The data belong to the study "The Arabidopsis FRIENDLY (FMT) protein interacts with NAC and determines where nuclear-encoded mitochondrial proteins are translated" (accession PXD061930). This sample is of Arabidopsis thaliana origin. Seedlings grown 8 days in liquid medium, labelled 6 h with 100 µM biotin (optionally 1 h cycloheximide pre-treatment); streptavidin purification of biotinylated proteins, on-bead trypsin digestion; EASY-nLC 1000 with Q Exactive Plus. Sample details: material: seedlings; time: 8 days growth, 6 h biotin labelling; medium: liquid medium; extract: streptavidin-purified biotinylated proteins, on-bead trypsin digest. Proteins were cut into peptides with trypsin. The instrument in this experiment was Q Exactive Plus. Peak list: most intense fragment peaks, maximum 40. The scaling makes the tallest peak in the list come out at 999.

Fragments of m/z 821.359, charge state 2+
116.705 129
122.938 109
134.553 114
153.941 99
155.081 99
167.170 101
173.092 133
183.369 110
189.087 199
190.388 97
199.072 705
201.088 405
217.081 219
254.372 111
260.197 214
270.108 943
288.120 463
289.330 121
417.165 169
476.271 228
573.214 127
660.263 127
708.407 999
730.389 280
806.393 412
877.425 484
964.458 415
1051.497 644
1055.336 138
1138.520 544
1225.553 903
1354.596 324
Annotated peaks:
260.197,y2
476.271,y4
806.393,y7
877.425,y8
964.458,y9
1051.497,y10
1138.520,y11
1225.553,y12
1354.596,y13
217.081,b2
288.120,b3
417.165,b4
199.072,b2-H2O
270.108,b3-H2O
573.214,b6-H2O
189.087,a2
155.081,internal-TA-H2O
173.092,internal-TA
201.088,internal-AE
Peptide candidates:
* DTAESSSSASNETDLK | 99%
Modified residues: none; Molecular formula: C63H104N18O33; Theoretical neutral mass: 1640.7013 Da; Cleavages seen: 10 of 15; Precursor neutral mass: 1640.703 Da; Stretches of unproven order: D1-T2, S10-E12, T13-D14, L15-K16